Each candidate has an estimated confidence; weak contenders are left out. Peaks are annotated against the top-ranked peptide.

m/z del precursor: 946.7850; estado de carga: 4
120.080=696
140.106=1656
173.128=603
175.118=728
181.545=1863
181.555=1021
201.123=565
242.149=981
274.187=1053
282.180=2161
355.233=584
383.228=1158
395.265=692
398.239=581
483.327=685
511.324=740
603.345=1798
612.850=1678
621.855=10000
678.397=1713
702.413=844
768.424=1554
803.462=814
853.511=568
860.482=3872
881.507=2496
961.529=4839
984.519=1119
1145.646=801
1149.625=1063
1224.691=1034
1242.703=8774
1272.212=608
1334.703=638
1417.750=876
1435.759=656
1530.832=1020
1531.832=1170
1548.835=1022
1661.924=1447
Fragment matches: 175.118 -> y1 +R, 274.187 -> y2 +V, 603.345 -> y5 +SLE, 702.413 -> y6 +V, 803.462 -> y7 +T, 860.482 -> y8 +G, 961.529 -> y9 +T, 1145.646 -> y10 +K[Propionyl], 1242.703 -> y11 +P, 621.855 -> y11^2, 678.397 -> y12^2 +L, 242.149 -> b3 +ALG, 355.233 -> b4 +L, 511.324 -> b6 +GV, 768.424 -> b8 +EQ, 881.507 -> b9 +L, 1224.691 -> y11-H2O, 612.850 -> y11-H2O^2, 1149.625 -> b22-H2O^2, 483.327 -> a6, 853.511 -> a9, 173.128 -> TV-CO internal, 201.123 -> TV internal, 282.180 -> PK[Propionyl] internal, 383.228 -> PK[Propionyl]T internal, 395.265 -> LPK[Propionyl] internal, 120.080 -> imm(F)
Assignment: ALGLGVEQLPVVFEDVVLHQATILPK[Propionyl]TGTVSLEVR (0.40); other (0.60)
Precursor neutral mass: 3783.111 Da

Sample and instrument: The study covers Escherichia coli and Homo sapiens. Experimental condition: strain: A549; material: cells; treatment: no fixation; dose: 1 mM labeling reagent; time: 30 min labeling; medium: Ham's F-12K with 10% FBS. The sample was digested using trypsin. Acquired on Orbitrap Eclipse with HCD.